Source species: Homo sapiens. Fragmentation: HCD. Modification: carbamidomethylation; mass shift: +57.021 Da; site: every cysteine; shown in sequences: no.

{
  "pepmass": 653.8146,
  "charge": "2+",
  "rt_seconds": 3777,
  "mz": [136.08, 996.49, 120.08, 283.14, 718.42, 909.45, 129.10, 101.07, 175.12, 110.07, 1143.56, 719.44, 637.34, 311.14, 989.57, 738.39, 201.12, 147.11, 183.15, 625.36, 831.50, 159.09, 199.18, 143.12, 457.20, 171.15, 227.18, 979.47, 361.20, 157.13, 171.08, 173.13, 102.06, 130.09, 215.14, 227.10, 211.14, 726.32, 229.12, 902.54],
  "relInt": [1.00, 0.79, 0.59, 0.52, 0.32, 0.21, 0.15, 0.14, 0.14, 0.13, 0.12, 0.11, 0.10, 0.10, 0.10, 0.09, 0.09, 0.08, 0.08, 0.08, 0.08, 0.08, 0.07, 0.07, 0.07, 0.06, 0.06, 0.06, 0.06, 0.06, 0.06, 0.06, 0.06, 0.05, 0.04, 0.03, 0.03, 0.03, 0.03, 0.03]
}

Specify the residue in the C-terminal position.
Arginine, symbol R.

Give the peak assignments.
175.12 y1+, 361.20 y2+, 637.34 y4+, 738.39 y5+, 909.45 y7+, 996.49 y8+, 1143.56 y9+, 311.14 b2+, 979.47 y8-NH3+, 283.14 a2+, 120.08 imm. F, 136.08 imm. Y, 159.09 imm. W

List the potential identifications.
1) YFSGNTYLWR - confident, 99%

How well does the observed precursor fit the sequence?
Taking 653.8144 as the calculated m/z, the error equals +0.3 ppm.